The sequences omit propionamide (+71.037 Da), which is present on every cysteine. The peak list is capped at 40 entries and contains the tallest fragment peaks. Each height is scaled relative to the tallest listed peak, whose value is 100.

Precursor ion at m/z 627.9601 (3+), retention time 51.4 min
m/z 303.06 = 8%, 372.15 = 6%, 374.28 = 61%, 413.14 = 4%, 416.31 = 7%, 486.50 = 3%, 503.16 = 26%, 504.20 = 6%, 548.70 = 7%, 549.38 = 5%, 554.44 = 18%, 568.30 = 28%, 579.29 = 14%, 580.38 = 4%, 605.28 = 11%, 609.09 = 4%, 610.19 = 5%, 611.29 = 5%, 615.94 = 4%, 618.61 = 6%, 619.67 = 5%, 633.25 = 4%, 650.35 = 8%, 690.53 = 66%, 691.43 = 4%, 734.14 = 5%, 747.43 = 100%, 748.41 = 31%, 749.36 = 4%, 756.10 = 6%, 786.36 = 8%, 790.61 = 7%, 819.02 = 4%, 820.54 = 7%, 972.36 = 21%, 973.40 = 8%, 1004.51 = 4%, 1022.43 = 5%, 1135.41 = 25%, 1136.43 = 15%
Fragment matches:
m/z 303.06: y3 +GAR
m/z 416.31: y4 +L
m/z 579.29: y5 +Y
m/z 650.35: y6 +A
m/z 747.43: y7 +P
m/z 374.28: y7^2+
m/z 548.70: y10^2+ +EGY
m/z 690.53: y13^2+ +PGE
m/z 756.10: y14^2+ +M
m/z 820.54: y15^2+ +E
m/z 372.15: b3 +LEE
m/z 503.16: b4 +M
m/z 786.36: b7 +PGE
m/z 972.36: b9 +EG
m/z 1135.41: b10 +Y
m/z 568.30: b10^2+
m/z 819.02: b15^2+
m/z 504.20: b4 isotope
m/z 580.38: y5 isotope
m/z 748.41: y7 isotope
m/z 973.40: b9 isotope
m/z 1136.43: b10 isotope
Shortlist:
1. LEEMPGEEGYPAYLGAR | 0.99
Modified residues: none; Monoisotopic mass: 1880.8615 Da; Precursor error: -1.6 ppm; Share of listed intensity explained: 82%; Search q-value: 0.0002; Stretches of unproven order: L1-E2, P5-E7, E8-G9, A16-R17

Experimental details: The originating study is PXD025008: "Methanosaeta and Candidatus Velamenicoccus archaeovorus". Experimental condition: run type: fraction series; organism: Methanosaeta and Candidatus Velamenicoccus archaeovorus (enrichment culture); material: cells; medium: methanogenic medium with limonene as carbon source; extract: 10 000 S pellet (10kS cells); fraction: gel slice 04. Proteins were digested with trypsin. Peptides were fragmented with CID and the spectra were recorded on LTQ Orbitrap Velos. The fragment scans are low resolution (about ±0.5 m/z).